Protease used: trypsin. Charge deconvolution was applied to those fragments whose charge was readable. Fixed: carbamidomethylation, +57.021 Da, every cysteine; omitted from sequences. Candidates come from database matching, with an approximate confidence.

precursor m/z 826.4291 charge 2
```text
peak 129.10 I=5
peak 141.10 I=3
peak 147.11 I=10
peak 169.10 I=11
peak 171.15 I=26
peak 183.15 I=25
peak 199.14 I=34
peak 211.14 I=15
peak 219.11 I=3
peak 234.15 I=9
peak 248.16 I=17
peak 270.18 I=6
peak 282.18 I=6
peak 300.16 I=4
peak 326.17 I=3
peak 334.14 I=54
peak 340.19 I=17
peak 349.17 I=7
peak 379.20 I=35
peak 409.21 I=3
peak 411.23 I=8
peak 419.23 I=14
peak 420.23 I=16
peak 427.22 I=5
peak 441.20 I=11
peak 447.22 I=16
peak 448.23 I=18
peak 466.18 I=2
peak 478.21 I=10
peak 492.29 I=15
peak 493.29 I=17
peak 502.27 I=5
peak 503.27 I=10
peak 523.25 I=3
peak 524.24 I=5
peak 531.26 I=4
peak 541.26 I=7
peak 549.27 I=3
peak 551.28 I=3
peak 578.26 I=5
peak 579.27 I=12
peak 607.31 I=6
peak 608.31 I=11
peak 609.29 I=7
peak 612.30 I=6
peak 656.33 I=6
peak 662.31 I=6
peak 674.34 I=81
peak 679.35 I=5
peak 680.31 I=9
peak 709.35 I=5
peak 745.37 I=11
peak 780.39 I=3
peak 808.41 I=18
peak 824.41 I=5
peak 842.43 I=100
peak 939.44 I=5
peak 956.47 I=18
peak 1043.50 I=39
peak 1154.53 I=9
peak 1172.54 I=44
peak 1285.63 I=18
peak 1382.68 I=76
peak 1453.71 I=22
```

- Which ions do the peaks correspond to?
  147.11: y1 +K
234.15: y2 +S
349.17: y3 +D
478.21: y4 +E
674.34: y6 +PV
745.37: y7 +A
842.43: y8 +P
956.47: y9 +N
1043.50: y10 +S
1172.54: y11 +E
1285.63: y12 +I
1382.68: y13 +P
1453.71: y14 +A
199.14: b2 +VV
270.18: b3 +A
129.10: y1-H2O
656.33: y6-H2O
824.41: y8-H2O
939.44: y9-NH3
1154.53: y11-H2O
578.26: y11-NH3²⁺
171.15: a2
141.10: internal AP-CO
169.10: internal AP
183.15: internal PI-CO
211.14: internal PI
282.18: internal API
326.17: internal PVE
340.19: internal PIE
411.23: internal APIE
427.22: internal PIES
441.20: internal PVED
541.26: internal PIESN
609.29: internal PAPVED

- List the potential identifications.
  1) VVAPIESNPAPVEDSK [99%]

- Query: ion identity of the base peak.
  The ion observed at m/z 842.43 is y8. It represents the last 8 residues (PAPVEDSK), charge 1+.

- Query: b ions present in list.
  b2 and b3.

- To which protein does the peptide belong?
  DNA ligase 1 isoform X1 (LOC113501346, A0A7E5WDK9, Trichoplusia ni), residues 75 to 90.

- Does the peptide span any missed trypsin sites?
  None.